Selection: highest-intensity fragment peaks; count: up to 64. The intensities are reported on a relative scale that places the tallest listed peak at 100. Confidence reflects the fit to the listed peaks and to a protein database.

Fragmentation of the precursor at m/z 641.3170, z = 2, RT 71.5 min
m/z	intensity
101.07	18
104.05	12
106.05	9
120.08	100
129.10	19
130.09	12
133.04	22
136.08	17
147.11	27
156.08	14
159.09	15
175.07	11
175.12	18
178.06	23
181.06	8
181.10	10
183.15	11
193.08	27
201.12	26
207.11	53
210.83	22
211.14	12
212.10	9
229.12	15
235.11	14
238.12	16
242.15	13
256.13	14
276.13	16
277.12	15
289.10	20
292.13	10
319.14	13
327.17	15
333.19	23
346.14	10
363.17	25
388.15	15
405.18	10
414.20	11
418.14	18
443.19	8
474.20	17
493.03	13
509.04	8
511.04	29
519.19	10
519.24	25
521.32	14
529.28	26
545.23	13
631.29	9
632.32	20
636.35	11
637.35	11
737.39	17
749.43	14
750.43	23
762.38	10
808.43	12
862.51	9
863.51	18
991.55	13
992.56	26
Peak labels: y1 at 147.11; y2 at 333.19; y5 at 737.39; y6 at 808.43; b3 at 346.14; b4 at 474.20; b5 at 545.23; y1-H2O at 129.10; y1-NH3 at 130.09; b2-H2O at 181.06; int. SFQ at 363.17; immonium Q at 101.07; immonium F at 120.08; immonium Y at 136.08; immonium W at 159.09
Candidates, best first:
- (-17.03)-QSFQAYQIWK, very strong
Calculated monoisotopic mass: 1280.6190 Da | Error: +0.4 ppm | Bonds covered: 5 of 9 | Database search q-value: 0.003 | From protein: Endothelin-converting enzyme homolog isoform X1 (LOC116305239, A0A6P8IYD3) | Measured neutral mass: 1280.619 Da | Order taken from the database: Q1-F3, Y6-I8

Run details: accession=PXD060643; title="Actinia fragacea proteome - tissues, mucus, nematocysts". The analysed material came from Actinia fragacea. Sample conditions: extract: SDT buffer protein extract, trypsin digest. Protein cleavage by trypsin. Peptides were fragmented with HCD and the spectra were recorded on Q Exactive HF.